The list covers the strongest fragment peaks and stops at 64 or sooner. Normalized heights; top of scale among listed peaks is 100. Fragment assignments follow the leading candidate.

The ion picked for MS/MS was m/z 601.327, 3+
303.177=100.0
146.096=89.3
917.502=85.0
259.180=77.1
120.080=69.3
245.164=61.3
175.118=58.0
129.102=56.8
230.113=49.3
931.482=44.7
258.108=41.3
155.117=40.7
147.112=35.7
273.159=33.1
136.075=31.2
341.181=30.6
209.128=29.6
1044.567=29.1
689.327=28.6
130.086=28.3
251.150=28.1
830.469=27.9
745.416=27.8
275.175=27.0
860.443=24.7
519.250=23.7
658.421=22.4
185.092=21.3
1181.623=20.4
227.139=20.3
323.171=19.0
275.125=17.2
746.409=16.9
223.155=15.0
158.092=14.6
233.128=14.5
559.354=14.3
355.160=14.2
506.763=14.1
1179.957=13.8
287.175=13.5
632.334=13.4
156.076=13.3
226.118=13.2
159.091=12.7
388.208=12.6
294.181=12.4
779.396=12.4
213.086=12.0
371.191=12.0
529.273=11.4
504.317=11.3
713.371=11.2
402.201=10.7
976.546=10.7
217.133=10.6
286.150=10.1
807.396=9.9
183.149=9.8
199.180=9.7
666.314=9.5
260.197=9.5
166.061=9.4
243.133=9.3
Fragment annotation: y2 at 303.177, y1 at 175.118, a2 at 230.113, y8 at 931.482, b2 at 258.108, y9 at 1044.567, y6 at 745.416, y7 at 860.443, y4 at 519.250, y10 at 1181.623, y1-NH3 at 158.092, y5 at 632.334, internal IHH at 388.208, b3 at 371.191, b9 2+ at 529.273, y2-NH3 at 286.150
Suggested sequence: [+57.0215]-AEIIHHLADLLTDQR [0.35]
Measured neutral mass: 1800.959 Da

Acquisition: Species: Homo sapiens. The sample: strain: OCI-AML5; material: cells. The digestion used trypsin. These are HCD spectra acquired on Q Exactive HF.